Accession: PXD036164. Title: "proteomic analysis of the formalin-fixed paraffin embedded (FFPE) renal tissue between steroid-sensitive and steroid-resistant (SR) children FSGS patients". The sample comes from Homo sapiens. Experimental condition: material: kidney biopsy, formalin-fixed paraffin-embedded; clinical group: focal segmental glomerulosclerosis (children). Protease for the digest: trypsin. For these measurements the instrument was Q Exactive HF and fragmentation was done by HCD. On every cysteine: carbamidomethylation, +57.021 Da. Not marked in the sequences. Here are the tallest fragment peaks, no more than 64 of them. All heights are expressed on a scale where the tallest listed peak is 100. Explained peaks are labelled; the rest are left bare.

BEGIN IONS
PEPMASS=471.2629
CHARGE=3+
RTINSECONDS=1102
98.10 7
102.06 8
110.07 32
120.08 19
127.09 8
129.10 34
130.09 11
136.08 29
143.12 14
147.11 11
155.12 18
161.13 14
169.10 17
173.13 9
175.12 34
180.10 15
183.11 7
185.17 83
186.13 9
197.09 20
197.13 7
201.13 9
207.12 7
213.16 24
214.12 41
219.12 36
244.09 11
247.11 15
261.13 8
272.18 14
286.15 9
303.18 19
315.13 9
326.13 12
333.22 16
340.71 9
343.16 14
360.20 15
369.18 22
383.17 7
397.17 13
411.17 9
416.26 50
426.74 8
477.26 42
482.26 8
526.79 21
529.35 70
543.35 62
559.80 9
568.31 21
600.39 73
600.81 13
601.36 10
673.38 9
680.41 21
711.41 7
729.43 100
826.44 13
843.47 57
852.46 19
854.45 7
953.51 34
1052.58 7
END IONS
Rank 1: no peptide assigned
Neutral mass: 1410.767 Da